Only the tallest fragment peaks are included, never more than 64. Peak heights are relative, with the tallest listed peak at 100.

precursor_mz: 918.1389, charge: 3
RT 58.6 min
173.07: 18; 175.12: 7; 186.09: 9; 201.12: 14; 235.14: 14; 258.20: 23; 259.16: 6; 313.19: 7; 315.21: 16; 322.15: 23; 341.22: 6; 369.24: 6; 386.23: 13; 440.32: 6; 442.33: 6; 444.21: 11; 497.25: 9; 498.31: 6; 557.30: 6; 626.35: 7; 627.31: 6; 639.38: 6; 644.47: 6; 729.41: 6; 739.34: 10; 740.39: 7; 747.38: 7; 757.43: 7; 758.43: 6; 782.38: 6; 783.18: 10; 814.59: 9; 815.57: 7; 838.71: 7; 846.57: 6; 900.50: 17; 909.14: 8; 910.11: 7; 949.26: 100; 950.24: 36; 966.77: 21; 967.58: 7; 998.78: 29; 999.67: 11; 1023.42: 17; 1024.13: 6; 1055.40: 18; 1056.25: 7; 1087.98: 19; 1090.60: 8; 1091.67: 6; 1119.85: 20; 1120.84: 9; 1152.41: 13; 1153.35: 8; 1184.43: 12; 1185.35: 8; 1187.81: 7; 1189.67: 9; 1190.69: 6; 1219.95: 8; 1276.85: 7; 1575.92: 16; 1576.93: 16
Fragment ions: {"a(2)+": 173.07, "y(1)+": 175.12, "b(2)+": 201.12, "b(5)++": 258.20, "b(3)+": 315.21, "y(2)+": 322.15, "b(4)-NH3+": 369.24, "b(4)+": 386.23, "b(5)-H2O+": 497.25, "b(6)-H2O+": 626.35, "b(6)+": 644.47, "a(7)+": 729.41, "b(7)-H2O+": 739.34, "b(7)+": 757.43, "y(15)++": 814.59, "y(17)++": 900.50, "y(18)++": 949.26, "y(19)++": 998.78, "y(20)++": 1055.40, "y(21)++": 1119.85, "y(22)++": 1184.43, "y(23)++": 1219.95, "y(24)++": 1276.85}
Sequence: TVNAEELVPGDVVEVAVGNRVPADM(ox)R
How sure: probable
Modified residues: oxidation on M25 | Formula: C116H194N34O41S | Monoisotopic mass: 2751.3861 Da | Error: +3.2 ppm | Bonds covered: 11 of 25 | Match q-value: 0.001 | From protein: Probable calcium-transporting ATPase (TBA1, P35315) | Order taken from the database: T1-V2, G10-D11, V12-D24

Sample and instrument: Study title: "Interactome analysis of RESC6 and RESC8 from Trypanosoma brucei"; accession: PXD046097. Material from Trypanosoma brucei was analysed. Biotin labelling (100 µM, 20 min), mitochondrial isolation, streptavidin bead pulldown, SDS-aided on-bead precipitation and trypsin digestion; nano-LC on a 65 cm CSH C18 column, Orbitrap Fusion Lumos, DDA with HCD and ion trap MS2. Conditions of this sample: strain: procyclic form 29-13; material: mitochondrial extract; extract: streptavidin pulldown of biotinylated proteins; genotype: RESC8-TurboID, RESC14 RNAi. Digestion: trypsin. Which instrument and fragmentation? Orbitrap Fusion Lumos and HCD. The fragment scans are low resolution (about ±0.5 m/z).